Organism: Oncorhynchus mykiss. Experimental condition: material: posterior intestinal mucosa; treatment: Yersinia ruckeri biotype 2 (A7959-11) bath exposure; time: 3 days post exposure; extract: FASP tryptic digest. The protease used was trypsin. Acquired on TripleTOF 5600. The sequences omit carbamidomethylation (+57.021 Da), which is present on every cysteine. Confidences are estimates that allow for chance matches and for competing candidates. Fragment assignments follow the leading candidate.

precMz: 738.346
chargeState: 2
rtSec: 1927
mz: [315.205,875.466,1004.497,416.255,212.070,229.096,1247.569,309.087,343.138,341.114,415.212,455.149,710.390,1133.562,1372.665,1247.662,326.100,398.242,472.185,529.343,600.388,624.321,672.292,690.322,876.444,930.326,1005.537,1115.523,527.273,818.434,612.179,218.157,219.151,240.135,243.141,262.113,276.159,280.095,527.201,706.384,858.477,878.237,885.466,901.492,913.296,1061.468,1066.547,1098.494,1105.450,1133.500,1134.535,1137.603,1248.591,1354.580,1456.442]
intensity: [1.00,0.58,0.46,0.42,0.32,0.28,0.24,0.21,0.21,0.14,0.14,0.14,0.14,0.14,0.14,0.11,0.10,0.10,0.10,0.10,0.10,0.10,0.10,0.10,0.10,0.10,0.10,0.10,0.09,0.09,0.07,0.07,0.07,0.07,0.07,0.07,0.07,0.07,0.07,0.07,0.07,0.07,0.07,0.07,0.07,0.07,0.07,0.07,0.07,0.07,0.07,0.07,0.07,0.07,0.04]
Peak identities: 212.070 b2-17, 229.096 b2, 315.205 y3, 343.138 b3, 398.242 y4-18, 416.255 y4, 455.149 b4-17, 472.185 b4, 529.343 y5, 818.434 y8, 875.466 y9, 930.326 b9-17, 1004.497 y10, 1115.523 y11-18, 1133.562 y11, 1247.569 y12
Assignment: NNNEEGSMALTPAK
Confidence in the match: confident, 99%
Alternatives: -
Bonds covered: 8 of 13 | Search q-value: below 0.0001 | Observed mass: 1474.677 Da | Order not fixed by the main ion series: S7-A9, P12-K14